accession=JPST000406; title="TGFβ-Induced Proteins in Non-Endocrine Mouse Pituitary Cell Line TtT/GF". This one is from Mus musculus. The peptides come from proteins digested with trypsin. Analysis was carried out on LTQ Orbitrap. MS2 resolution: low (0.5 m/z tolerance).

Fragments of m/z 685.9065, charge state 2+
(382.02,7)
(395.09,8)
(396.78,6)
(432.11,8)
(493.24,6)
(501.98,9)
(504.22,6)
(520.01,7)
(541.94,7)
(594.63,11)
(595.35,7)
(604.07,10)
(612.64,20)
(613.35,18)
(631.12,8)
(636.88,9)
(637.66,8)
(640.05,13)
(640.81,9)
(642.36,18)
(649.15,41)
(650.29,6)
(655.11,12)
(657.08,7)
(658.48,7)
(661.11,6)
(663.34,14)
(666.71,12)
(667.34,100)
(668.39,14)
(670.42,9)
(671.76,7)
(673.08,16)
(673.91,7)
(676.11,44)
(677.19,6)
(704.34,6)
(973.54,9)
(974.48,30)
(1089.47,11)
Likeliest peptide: FK[Label:13C(6)]DPGLVDQLVK[Label:13C(6)] (weak)
Assignments: 493.24 y4, 612.64 y11++, 974.48 y9, 1089.47 y10